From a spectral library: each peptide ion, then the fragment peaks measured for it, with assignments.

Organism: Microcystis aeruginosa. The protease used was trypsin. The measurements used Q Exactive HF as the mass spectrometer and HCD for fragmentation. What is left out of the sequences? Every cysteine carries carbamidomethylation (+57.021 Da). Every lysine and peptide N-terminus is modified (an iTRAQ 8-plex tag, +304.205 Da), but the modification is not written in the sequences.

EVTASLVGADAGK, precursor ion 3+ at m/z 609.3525
101.071 2
129.066 3
141.065 2
141.093 3
143.100 4
145.099 2
145.109 4
147.108 4
149.044 4
149.117 2
157.097 3
159.077 3
162.094 2
166.101 4
167.055 11
175.118 2
179.997 4
187.071 2
201.183 11
203.184 5
205.190 2
219.193 9
221.084 8
221.194 5
225.042 2
239.094 31
242.113 4
244.093 4 int(GAD)
268.978 3
281.050 2
285.009 29
299.061 27
305.210 3 intact tag
317.687 3
344.201 5
344.976 5
355.069 100
373.080 6
387.716 12
392.240 2
396.723 3
400.983 3
415.036 7
418.994 11
434.251 9 b1+
444.260 2
451.315 9 y1+
505.324 3 a2+
508.336 16 y2+
533.320 10 b2+
579.373 8 y3+
616.358 4 b3-H2O+
634.365 4 b3+
687.393 2 b4-H2O+
694.403 4 y4+
705.404 6 b4+
764.439 2 a5+
765.437 2 y5+
774.426 18 b5-H2O+
792.436 14 b5+
822.457 7 y6+
887.508 7 b6-H2O+
905.518 6 b6+
921.535 2
Reliability: high

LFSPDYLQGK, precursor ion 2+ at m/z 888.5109
101.071 6 Q immonium
136.076 13 Y immonium
139.087 17
141.093 28
141.102 11
143.100 44
145.100 28
145.109 31
147.109 33
149.116 12
157.097 7
159.103 10
160.088 5
161.110 14
163.098 8
163.111 10
165.118 5
175.119 6
188.110 6
188.151 4
201.183 100
203.183 44
205.190 24
213.087 6
219.193 48
221.194 21
223.200 12
233.131 6
304.227 12
305.209 33 intact tag
373.185 6
374.231 5
376.150 7 int(PDY)
390.298 13 a1+
392.243 7
418.293 68 b1+
424.282 7
451.315 43 y1+
452.273 20
491.308 6 y2-NH3+
494.271 5
508.337 22 y2+
537.366 9 a2+
552.339 5
565.362 23 b2+
580.337 22
604.395 5
619.369 7 y3-NH3+
624.398 5 a3+
634.383 10 b3-H2O+
636.397 8 y3+
652.393 16 b3+
661.450 17
749.480 6 y4+
824.490 5
864.471 12 b5+
912.544 7 y5+
952.526 8
1027.536 11 b6+
1124.617 10 y7+
1140.612 5 b7+
1211.664 6 y8+
1358.712 6 y9+
1471.806 14
Reliability: high

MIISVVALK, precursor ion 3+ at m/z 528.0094
129.102 12
136.076 25
139.087 10
141.093 15
141.102 12
143.100 19
143.118 13
145.100 19
145.109 18
147.109 19
149.117 8
157.134 13
160.087 12
161.110 7
163.098 7
166.101 7
171.113 18
183.113 21
187.108 7
199.075 10
201.124 8
201.183 60
203.183 22
205.191 11
215.121 10
219.193 53
221.194 16
223.201 8
233.130 9
238.135 22
280.687 14
296.197 20
305.210 28 intact tag
331.711 7
337.228 10
342.164 8
365.742 8
366.223 40
375.229 12
376.247 23
404.278 11
408.255 9 a1+
415.758 11
418.293 23
436.250 99 b1+
451.315 100 y1+
489.330 28
521.340 8 a2+
522.349 9
549.334 75 b2+
560.367 44
564.399 35 y2+
634.358 15
635.441 29 y3+
662.418 24 b3+
673.449 10
730.473 73
731.440 73 b4-H2O+
734.512 9 y4+
747.453 8
749.451 31 b4+
829.535 21
830.510 22 b5-H2O+
848.522 17 b5+
Reliability: high